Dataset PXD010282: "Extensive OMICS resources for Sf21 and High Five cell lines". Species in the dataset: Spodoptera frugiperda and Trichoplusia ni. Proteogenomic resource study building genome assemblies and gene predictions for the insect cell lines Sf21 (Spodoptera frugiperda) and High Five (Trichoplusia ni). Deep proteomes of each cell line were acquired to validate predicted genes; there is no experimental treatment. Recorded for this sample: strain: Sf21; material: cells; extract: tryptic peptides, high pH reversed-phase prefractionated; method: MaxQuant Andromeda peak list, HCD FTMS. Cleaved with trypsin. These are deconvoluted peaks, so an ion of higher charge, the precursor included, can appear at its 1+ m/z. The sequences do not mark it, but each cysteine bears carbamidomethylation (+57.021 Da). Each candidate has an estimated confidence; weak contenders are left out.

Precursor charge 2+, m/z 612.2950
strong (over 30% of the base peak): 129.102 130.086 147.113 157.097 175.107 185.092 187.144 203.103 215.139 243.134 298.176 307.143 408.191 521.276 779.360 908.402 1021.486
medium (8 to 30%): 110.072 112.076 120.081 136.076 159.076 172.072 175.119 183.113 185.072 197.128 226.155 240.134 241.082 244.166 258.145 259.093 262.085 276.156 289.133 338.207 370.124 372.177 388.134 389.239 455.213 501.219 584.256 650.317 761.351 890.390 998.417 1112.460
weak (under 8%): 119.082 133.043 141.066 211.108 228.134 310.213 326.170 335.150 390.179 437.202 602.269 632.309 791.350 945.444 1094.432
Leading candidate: TTIEEEITCK (confidence 50%) or TTLEEEITCK (confidence 50%)
Neutral mass: 1222.575 Da
Labelled peaks, assuming the first: 129.102: y1-18; 130.086: y1-17; 133.043: imm(C(cam)); 147.113: y1; 175.107: a2; 185.092: b2-18; 187.144: internal TI-28; 197.128: internal TI-18; 203.103: b2; 215.139: internal TI; 241.082: internal EE-18; 243.134: internal IE; 259.093: internal EE; 262.085: internal TC; 289.133: y2-18; 298.176: b3-18; 307.143: y2; 370.124: internal EEE-18; 372.177: internal IEE; 388.134: internal EEE; 390.179: y6(2+); 408.191: y3; 501.219: internal IEEE; 521.276: y4; 632.309: y5-18; 650.317: y5; 761.351: y6-18; 779.360: y6; 890.390: y7-18; 908.402: y7; 1021.486: y8